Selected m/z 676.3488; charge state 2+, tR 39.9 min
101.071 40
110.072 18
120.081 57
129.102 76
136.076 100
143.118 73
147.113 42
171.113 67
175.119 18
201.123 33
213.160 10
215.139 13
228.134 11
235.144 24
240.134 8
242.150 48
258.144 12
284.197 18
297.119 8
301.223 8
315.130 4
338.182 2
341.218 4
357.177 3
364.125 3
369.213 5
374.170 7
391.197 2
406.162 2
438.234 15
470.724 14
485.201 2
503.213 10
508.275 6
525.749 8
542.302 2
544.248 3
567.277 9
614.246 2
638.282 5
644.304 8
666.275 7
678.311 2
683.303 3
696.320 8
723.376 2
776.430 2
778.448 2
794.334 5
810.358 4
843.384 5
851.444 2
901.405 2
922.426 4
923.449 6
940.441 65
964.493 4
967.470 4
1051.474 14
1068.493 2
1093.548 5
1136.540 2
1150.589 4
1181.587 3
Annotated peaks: y1 at 147.113, y3 at 438.234, y4 at 567.277, y5 at 696.320, y6 at 843.384, y7 at 940.441, y7++ at 470.724, y8 at 1068.493, y9 at 1181.587, b2 at 171.113, b3 at 284.197, y1-H2O at 129.102, y2-NH3 at 258.144, y5-H2O at 678.311, y7-H2O at 922.426, y8-NH3 at 1051.474, y8-H2O++ at 525.749, a2 at 143.118, internal VL at 213.160, internal LQ at 242.150, internal VLQ at 341.218, internal PFE at 374.170, internal FEE at 406.162, internal PFEE at 503.213, internal PFEEY at 666.275, internal PFEEYQ at 794.334, Imm-Q at 101.071, Imm-F at 120.081, Imm-Y at 136.076
Candidate peptides:
#1 AVLQPFEEYQK | 99%
Error: +0.8 ppm | Explained intensity: 76% | Bond coverage: 8 of 10 | Observed mass: 1350.683 Da

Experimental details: enzyme=trypsin. MS used: Q Exactive HF.